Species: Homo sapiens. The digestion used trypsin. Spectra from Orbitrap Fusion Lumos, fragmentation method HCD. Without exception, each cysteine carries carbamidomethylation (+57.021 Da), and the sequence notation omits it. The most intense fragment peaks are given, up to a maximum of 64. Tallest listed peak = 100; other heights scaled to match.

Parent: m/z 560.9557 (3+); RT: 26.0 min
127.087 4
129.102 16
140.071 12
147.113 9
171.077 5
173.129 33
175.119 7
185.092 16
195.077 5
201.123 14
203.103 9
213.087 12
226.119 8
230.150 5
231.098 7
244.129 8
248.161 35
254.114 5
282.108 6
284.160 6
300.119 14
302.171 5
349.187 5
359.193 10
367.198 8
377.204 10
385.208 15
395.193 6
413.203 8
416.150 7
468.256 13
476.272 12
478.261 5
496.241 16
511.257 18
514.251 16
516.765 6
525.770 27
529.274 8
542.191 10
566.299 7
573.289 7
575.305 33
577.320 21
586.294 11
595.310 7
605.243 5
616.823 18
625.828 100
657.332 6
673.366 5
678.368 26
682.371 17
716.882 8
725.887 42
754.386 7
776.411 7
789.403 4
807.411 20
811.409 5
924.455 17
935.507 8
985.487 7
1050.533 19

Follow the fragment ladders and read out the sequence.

With a charge of 3+, the precursor at m/z 560.9557 amounts to 1679.845 Da as a neutral molecule.

Start at 19.018 (water plus a proton) and follow the y series from the C-terminus:
y1 147.113: +128.095 = K
y2 248.161: +101.048 = T
y3 377.204: +129.043 = E
y4 476.272: +99.068 = V
y5 577.320: +101.048 = T
y6 678.368: +101.048 = T
y7 807.411: +129.043 = E
y8 935.507: +128.096 = K
y9 1050.533: +115.026 = perhaps D
Mass difference, last y ion to MH+: 630.32 = a gap, not read here

Combined: [630.32 Da][115.026 Da]KETTVETK. These steps give only the mass of each gap.

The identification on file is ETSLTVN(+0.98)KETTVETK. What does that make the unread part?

ETSLTV accounts for the 630.32 gap (calc. 630.322).
N(+0.98) accounts for the 115.026 gap (calc. 115.027).
Peptide mass: 1679.847 Da (calculated).

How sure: 99%
Fragment ions:
147.11 y1 +K
248.16 y2 +T
377.20 y3 +E
476.27 y4 +V
577.32 y5 +T
678.37 y6 +T
807.41 y7 +E
935.51 y8 +K
468.26 y8++
1050.53 y9 +N(+0.98)
525.77 y9++
575.31 y10++ +V
625.83 y11++ +T
682.37 y12++ +L
725.89 y13++ +S
776.41 y14++ +T
231.10 b2 +ET
129.10 y1-H2O
230.15 y2-H2O
359.19 y3-H2O
789.40 y7-H2O
516.77 y9-H2O++
566.30 y10-H2O++
616.82 y11-H2O++
673.37 y12-H2O++
716.88 y13-H2O++
213.09 b2-H2O
300.12 b3-H2O
413.20 b4-H2O
514.25 b5-H2O
985.49 b9-H2O
203.10 a2
173.13 int(SL-CO)
201.12 int(SL)
244.13 int(N(+0.98)K)
284.16 int(TSL-H2O)
302.17 int(TSL)